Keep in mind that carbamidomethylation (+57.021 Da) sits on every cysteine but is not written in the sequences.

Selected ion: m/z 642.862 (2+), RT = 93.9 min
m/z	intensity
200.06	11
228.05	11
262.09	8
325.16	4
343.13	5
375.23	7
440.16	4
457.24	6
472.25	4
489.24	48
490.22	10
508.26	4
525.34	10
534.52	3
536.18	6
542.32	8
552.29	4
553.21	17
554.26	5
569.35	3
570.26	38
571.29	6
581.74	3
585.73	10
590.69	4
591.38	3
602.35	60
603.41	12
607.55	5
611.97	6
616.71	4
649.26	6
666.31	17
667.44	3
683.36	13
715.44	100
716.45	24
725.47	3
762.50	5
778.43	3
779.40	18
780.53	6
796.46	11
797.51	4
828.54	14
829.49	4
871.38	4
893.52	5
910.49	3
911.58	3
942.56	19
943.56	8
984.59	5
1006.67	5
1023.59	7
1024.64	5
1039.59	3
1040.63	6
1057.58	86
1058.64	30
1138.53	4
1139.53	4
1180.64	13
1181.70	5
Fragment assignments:
y2 +DK 262.09
y3 +L 375.23
y4 +N 489.24
y5 +L 602.35
y6 +L 715.44
y7 +I 828.54
y8 +N 942.56
y9 +D 1057.58
y10^2 +L 585.73
b2 +NL 228.05
b3 +D 343.13
b4 +N 457.24
b5 +I 570.26
b6 +L 683.36
b7 +L 796.46
b8 +N 910.49
b9 +L 1023.59
b10 +D 1138.53
y4-NH3 472.25
y9-H2O 1039.59
y9-NH3 1040.63
b3-H2O 325.16
b4-NH3 440.16
b5-H2O 552.29
b5-NH3 553.21
b6-NH3 666.31
b7-H2O 778.43
b7-NH3 779.40
b8-NH3 893.52
a2 200.06
a5 542.32
y4 iso1 490.22
b5-NH3 iso1 554.26
b5 iso1 571.29
y5 iso1 603.41
b6-NH3 iso1 667.44
y6 iso1 716.45
b7-NH3 iso1 780.53
b7 iso1 797.51
y7 iso1 829.49
y8 iso1 943.56
b9 iso1 1024.64
y9 iso1 1058.64
ID: NLDNILLNLDK (prob. 0.99)
Intensity explained: 87%
Protein's organism: Mesomycoplasma hyopneumoniae

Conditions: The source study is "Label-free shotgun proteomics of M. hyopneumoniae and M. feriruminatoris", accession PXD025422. Species in the dataset: Mesomycoplasma hyopneumoniae 232 and Mycoplasma feriruminatoris. The protease used was trypsin. The instrument in this experiment was LTQ Orbitrap Velos; ions were fragmented by CID. Low-resolution MS/MS; allow 0.5 m/z on fragment masses.